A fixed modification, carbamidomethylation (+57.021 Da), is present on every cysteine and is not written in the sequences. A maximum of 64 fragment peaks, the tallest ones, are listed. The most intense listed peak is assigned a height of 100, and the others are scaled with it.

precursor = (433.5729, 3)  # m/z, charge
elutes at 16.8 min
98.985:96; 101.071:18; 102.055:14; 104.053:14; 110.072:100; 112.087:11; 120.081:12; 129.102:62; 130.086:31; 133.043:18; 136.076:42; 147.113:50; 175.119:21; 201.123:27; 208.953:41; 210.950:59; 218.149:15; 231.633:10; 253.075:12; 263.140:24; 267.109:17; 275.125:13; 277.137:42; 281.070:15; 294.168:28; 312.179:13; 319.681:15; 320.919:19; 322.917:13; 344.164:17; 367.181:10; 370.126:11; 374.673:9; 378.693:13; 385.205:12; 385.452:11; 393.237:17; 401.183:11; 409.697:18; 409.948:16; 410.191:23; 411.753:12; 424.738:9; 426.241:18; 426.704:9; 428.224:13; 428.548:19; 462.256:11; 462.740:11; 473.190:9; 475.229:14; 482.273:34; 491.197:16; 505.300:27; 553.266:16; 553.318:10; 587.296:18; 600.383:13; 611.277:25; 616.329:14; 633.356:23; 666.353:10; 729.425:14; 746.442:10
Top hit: RHVCIQSSLAK (0.99)
Modifications: only the fixed ones | Elemental formula: C54H95N19O16S | Calculated mass: 1297.6925 Da | Bond coverage: 7 of 10 | Source protein: S1 RNA-binding domain-containing protein 1 (SRBD1, Q8N5C6) | Location: 394-404 | Residues whose order the peaks leave open: R1-H2, S7-L9
What each peak is:
98.985:96 = ?; 101.071:18 = immonium Q; 102.055:14 = ?; 104.053:14 = ?; 110.072:100 = immonium H; 112.087:11 = immonium R-NH3; 120.081:12 = ?; 129.102:62 = y1-H2O; 130.086:31 = y1-NH3; 133.043:18 = immonium C(cam); 136.076:42 = ?; 147.113:50 = y1; 175.119:21 = ?; 201.123:27 = y2-NH3; 208.953:41 = ?; 210.950:59 = ?; 218.149:15 = y2; 231.633:10 = ?; 253.075:12 = ?; 263.140:24 = ?; 267.109:17 = ?; 275.125:13 = ?; 277.137:42 = b4++; 281.070:15 = ?; 294.168:28 = b2; 312.179:13 = ?; 319.681:15 = ?; 320.919:19 = ?; 322.917:13 = ?; 344.164:17 = ?; 367.181:10 = ?; 370.126:11 = ?; 374.673:9 = ?; 378.693:13 = ?; 385.205:12 = ?; 385.452:11 = ?; 393.237:17 = b3; 401.183:11 = ?; 409.697:18 = ?; 409.948:16 = ?; 410.191:23 = ?; 411.753:12 = ?; 424.738:9 = ?; 426.241:18 = ?; 426.704:9 = ?; 428.224:13 = ?; 428.548:19 = ?; 462.256:11 = ?; 462.740:11 = ?; 473.190:9 = ?; 475.229:14 = ?; 482.273:34 = ?; 491.197:16 = ?; 505.300:27 = y5; 553.266:16 = b4; 553.318:10 = ?; 587.296:18 = ?; 600.383:13 = ?; 611.277:25 = ?; 616.329:14 = y6-NH3; 633.356:23 = y6; 666.353:10 = b5; 729.425:14 = ?; 746.442:10 = y7

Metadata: Sample organism: Homo sapiens. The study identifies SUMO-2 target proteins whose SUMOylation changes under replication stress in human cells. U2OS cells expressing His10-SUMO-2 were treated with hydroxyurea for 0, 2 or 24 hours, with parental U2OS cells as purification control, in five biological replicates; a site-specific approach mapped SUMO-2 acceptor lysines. Recorded for this sample: strain: U2OS; treatment: untreated; time: 0 h; extract: His10-SUMO-2 conjugate purification (denaturing). Enzyme: trypsin. Fragmentation mode: HCD.